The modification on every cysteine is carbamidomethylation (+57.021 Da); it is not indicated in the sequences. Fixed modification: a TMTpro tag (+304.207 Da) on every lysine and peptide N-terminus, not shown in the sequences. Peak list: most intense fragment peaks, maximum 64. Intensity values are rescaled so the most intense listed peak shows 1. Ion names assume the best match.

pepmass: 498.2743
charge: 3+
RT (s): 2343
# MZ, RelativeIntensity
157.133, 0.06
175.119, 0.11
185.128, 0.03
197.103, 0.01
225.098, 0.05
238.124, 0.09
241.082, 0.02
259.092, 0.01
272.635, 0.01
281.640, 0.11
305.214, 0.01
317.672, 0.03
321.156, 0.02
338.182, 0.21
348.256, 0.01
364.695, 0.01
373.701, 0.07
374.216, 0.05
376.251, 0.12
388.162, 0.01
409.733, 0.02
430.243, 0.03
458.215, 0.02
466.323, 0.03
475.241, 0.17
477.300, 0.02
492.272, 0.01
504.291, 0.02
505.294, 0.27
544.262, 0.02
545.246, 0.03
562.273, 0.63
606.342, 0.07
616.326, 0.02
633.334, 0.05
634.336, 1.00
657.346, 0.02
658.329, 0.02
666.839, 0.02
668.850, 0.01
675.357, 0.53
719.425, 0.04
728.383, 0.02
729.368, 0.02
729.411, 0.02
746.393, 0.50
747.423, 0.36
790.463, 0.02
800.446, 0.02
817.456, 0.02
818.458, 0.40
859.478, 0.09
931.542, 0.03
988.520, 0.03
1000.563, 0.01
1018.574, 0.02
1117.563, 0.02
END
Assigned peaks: 175.119 y1; 338.182 y2; 475.241 y3; 238.124 y3^2; 562.273 y4; 281.640 y4^2; 675.357 y5; 746.393 y6; 373.701 y6^2; 859.478 y7; 430.243 y7^2; 988.520 y8; 1117.563 y9; 376.251 b1; 505.294 b2; 634.336 b3; 747.423 b4; 818.458 b5; 931.542 b6; 1018.574 b7; 321.156 y2-NH3; 458.215 y3-NH3; 544.262 y4-H2O; 545.246 y4-NH3; 272.635 y4-H2O^2; 657.346 y5-H2O; 658.329 y5-NH3; 728.383 y6-H2O; 729.368 y6-NH3; 364.695 y6-H2O^2; 616.326 b3-H2O; 729.411 b4-H2O; 800.446 b5-H2O; 1000.563 b7-H2O; 348.256 a1; 477.300 a2; 606.342 a3; 719.425 a4; 790.463 a5; 492.272 precursor-H2O^3; 157.133 internal LA-CO; 185.128 internal LA; 197.103 internal SH-CO; 225.098 internal SH; 241.082 internal EE-H2O; 259.092 internal EE; 388.162 internal SHY; 305.214 cleaved tag
Proposed sequence: AEELALSHYR, 0.99
Intensity explained: 96% | Backbone bonds with an ion: 9 of 9 | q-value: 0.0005 | Protein: Spermatogenesis-defective protein 39 homolog (Vipas39, Q8BGQ1) | Residues whose order the peaks leave open: none

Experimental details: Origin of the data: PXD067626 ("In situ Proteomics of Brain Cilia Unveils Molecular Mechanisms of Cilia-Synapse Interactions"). Sample from Mus musculus. Streptavidin bead enrichment of biotinylated proteins, on-bead trypsin digestion, TMTpro labelling, pooling, high-pH reversed-phase fractionation (6 or 12 fractions); nanoLC on Accucore C18 with FAIMS on Orbitrap Exploris 480 or Ascend, HCD MS2. Conditions of this sample: extract: streptavidin-enriched biotinylated proteins; fraction: fraction 4. Digestion: trypsin. Fragmented by HCD.